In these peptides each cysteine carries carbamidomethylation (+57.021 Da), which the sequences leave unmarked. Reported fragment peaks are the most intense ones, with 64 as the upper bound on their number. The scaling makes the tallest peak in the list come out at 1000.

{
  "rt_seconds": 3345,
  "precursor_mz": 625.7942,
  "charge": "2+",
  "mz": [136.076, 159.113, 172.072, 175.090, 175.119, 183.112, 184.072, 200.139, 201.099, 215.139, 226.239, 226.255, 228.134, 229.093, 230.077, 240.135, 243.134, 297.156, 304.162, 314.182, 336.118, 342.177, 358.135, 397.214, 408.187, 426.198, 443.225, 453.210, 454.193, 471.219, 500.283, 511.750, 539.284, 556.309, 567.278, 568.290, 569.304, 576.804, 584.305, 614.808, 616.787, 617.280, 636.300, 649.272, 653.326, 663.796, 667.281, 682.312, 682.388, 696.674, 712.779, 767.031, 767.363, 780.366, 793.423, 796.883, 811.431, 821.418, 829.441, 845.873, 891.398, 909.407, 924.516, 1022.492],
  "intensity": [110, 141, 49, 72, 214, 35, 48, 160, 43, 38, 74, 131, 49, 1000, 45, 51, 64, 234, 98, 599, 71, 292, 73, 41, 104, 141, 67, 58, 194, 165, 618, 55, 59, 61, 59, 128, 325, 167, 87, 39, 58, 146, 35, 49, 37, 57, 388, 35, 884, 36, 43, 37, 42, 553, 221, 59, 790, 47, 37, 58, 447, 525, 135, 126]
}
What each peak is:
175.119 → y1 +R
304.162 → y2 +E
500.283 → y4 +PV
667.281 → y5 +S(+79.97)
780.366 → y6 +L
909.407 → y7 +E
1022.492 → y8 +I
511.750 → y8(2+)
229.093 → b3 +GGN
342.177 → b4 +I
471.219 → b5 +E
584.305 → b6 +L
569.304 → y5-98
649.272 → y5-18
682.388 → y6-98
811.431 → y7-98
891.398 → y7-18
924.516 → y8-98
453.210 → b5-18
454.193 → b5-17
567.278 → b6-17
653.326 → b7-98
201.099 → a3
314.182 → a4
443.225 → a5
556.309 → a6
576.804 → parent-98(2+)
616.787 → parent-18(2+)
617.280 → parent-17(2+)
172.072 → int(GN)
200.139 → int(NI-28)
215.139 → int(IE-28)
228.134 → int(NI)
243.134 → int(IE)
Rank 1: GGNIELS(+79.97)PVER
Estimated probability: 99%
Modifications: phosphorylation on S7
Share of listed intensity explained: 79%
Cleavages seen: 7 of 10
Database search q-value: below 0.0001
Observed mass: 1249.574 Da
Residues whose order the peaks leave open: G1-N3, P8-V9

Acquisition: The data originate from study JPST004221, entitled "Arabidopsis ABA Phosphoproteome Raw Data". Species: Arabidopsis thaliana. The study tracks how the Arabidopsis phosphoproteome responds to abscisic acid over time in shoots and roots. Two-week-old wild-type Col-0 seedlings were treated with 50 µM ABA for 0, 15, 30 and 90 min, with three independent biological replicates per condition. Sample details: strain: Col-0; genotype: wild type; material: root; treatment: abscisic acid (ABA); dose: 50 µM; time: 0 min; extract: phosphopeptide enrichment (HAMMOC). The protease used was trypsin. The instrument in this experiment was Q Exactive; ions were fragmented by HCD.